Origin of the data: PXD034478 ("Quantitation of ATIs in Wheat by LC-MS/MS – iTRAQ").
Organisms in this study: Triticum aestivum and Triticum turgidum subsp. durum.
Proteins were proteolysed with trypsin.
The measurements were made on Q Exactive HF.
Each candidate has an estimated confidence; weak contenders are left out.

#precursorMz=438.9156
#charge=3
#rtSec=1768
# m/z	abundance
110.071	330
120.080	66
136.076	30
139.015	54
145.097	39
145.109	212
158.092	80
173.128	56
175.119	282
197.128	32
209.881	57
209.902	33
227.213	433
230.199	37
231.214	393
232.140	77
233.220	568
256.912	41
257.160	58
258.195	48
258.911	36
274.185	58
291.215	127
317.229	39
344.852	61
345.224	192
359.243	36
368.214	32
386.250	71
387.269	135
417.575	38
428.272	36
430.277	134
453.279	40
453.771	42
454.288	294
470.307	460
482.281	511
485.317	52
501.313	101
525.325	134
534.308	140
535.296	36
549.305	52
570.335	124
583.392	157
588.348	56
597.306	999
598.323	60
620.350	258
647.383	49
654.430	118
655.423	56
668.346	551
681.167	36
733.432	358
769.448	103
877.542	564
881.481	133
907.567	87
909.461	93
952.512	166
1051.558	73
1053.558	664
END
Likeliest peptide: [iTRAQ4plex]-SLHDAIM[Oxidation]IVR
Confidence: 99%
Chemical formula: C54[13C]3H99N16[15N]O16S; Precursor mass error: +0.2 ppm; Backbone bonds with an ion: 9 of 9; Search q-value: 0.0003; Measured neutral mass: 1313.725 Da
Fragment annotation: immonium H (110.071), whole tag (145.109), y1-NH3 (158.092), y1 (175.119), b1 (232.140), y2-NH3 (257.160), y2 (274.185), a2 (317.229), b2 (345.224), y3 (387.269), a3 (454.288), y4-CH4SO (470.307), b3 (482.281), y4 (534.308), y5-CH4SO (583.392), b4 (597.306), y5 (647.383), y6-CH4SO (654.430), b5 (668.346), y7-CH4SO (769.448), y8-H2O (952.512)